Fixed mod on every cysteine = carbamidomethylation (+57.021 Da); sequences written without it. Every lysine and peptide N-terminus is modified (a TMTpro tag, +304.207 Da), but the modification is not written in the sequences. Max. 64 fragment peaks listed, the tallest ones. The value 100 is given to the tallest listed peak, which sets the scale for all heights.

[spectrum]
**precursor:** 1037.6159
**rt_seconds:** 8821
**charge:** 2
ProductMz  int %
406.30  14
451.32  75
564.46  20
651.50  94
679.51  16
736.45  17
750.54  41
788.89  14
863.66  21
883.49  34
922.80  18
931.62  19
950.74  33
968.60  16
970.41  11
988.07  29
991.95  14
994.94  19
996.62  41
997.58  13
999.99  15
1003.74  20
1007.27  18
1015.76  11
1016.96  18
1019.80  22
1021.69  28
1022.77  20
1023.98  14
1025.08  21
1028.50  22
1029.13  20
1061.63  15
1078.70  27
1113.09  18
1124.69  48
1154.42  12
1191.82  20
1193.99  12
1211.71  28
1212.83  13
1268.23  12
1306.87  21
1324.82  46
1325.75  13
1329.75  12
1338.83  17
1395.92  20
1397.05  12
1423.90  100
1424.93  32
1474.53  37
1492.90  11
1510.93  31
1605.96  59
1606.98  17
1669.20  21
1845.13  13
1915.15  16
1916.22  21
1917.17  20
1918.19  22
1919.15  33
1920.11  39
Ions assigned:
mz,ion
451.32,y1 +K
564.46,y2 +I
750.54,y4 +VS
863.66,y5 +L
950.74,y6 +S
1078.70,y7 +Q
1191.82,y8 +L
1338.83,y9 +F
1395.92,y10 +G
406.30,b1 +T
679.51,b3 +SW
736.45,b4 +G
883.49,b5 +F
996.62,b6 +L
1124.69,b7 +Q
1211.71,b8 +S
1324.82,b9 +L
1423.90,b10 +V
1510.93,b11 +S
1061.63,y7-NH3
1306.87,b9-H2O
1492.90,b11-H2O
1605.96,b12-H2O
968.60,a6
651.50,y3 or a3
1028.50,parent-H2O 2+
997.58,b6 isotope
1212.83,b8 isotope
1325.75,b9 isotope
1397.05,y10 isotope
1424.93,b10 isotope
Interpretation: TSWGFLQSLVSIK
Probability correct: 0.99
Lower-ranked matches: none
Theoretical neutral mass: 2073.2120 Da | Precursor error: +2.5 ppm | Intensity explained: 60% | Bonds covered: 11 of 12 | From protein: Zinc finger protein 281 (ZNF281, Q9Y2X9) | Residues: 116-128 | Species: Homo sapiens | Neutral mass: 2073.217 Da | Order not fixed by the main ion series: S2-W3

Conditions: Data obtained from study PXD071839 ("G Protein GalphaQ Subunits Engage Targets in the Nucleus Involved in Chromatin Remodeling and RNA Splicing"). Organism(s): Homo sapiens. Experimental condition: strain: HEK293A; material: cells; extract: streptavidin pulldown of biotinylated proteins; multiplexed conditions: Galphaq(Q209L)-TurboID, Galphaq(wild type)-TurboID, TurboID-CaaX control. The proteins were cleaved with trypsin. Note that the data were acquired on Orbitrap Fusion with CID fragmentation. MS2 resolution: low (0.5 m/z tolerance).